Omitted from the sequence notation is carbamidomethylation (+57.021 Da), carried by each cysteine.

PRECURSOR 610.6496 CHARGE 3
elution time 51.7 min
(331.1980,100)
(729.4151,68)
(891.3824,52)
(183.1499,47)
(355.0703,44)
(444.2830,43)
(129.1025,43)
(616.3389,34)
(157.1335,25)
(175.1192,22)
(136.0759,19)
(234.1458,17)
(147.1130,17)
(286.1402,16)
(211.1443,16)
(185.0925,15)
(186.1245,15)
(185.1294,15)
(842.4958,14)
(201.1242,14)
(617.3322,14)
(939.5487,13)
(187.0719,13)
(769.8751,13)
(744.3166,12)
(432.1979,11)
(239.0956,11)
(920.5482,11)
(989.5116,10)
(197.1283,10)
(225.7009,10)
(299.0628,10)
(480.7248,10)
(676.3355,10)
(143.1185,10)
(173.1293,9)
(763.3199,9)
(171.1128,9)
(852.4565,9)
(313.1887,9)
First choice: GAGEGKEDFPILGDLPSK
Probability: 0.99
Modified residues: none; Chemical formula: C81H128N20O28; Monoisotopic mass: 1828.9207 Da; Precursor error: +3.4 ppm; Stretches of unproven order: G1-D8, G13-D14
What each peak is: 129.10 = y1-H2O+, 143.12 = int(LG-CO), 147.11 = y1+, 171.11 = int(LG), 183.15 = int(PI-CO), 185.09 = int(PS), 186.12 = int(GK), 187.07 = int(GE), 211.14 = int(PI), 234.15 = y2+, 286.14 = int(LGD), 313.19 = y3-H2O+, 331.20 = y3+, 444.28 = y4+, 616.34 = y6+, 729.42 = y7+, 744.32 = b8+, 842.50 = y8+, 891.38 = b9+, 939.55 = y9+

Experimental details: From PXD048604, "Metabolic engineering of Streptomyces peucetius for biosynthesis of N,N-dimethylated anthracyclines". Source species: Streptomyces peucetius subsp. caesius. Digested with trypsin. Tandem mass spectra were obtained on Q Exactive HF by means of HCD fragmentation.